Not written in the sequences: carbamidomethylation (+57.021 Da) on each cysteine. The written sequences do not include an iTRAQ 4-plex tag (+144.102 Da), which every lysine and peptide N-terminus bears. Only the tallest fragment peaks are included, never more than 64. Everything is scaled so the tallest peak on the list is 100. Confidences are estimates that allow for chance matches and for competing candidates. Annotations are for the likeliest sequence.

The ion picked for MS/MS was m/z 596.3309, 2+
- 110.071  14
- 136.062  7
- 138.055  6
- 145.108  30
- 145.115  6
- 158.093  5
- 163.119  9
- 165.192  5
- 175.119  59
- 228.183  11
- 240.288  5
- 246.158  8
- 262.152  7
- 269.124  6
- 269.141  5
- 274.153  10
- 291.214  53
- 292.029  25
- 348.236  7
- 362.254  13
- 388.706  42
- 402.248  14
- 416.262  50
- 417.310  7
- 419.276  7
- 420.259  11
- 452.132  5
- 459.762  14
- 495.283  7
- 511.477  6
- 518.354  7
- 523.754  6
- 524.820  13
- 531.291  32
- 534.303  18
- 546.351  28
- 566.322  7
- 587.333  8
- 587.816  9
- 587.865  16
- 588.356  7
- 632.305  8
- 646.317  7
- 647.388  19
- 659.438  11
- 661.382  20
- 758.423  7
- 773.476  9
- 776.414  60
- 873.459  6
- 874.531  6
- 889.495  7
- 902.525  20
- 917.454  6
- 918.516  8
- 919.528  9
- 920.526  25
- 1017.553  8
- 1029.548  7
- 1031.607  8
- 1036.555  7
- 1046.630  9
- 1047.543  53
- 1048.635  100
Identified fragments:
158.093,y1-NH3
175.119,y1
246.158,a1
274.153,b1
388.706,b4^2+
416.262,y3
459.762,y6^2+
518.354,a2
531.291,y4
546.351,b2
587.333,p-H2O^2+
587.816,p-NH3^2+
646.317,y5
661.382,b3
776.414,b4
889.495,b5
918.516,y6
1017.553,b6
Peptide call: EKDDIQR
Probability: 0.99
Lower-ranked matches: none found
PTMs: only the fixed ones; Precursor mass error: -2.2 ppm; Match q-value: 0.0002; Protein: Plastin-2 (Lcp1, Q61233); Residues: 327-333; Organism: Mus musculus; Residues the ladder does not order: none

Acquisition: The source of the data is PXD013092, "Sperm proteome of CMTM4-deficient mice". Derived from Mus musculus. Digestion of the proteins employed trypsin. Measured on Q Exactive.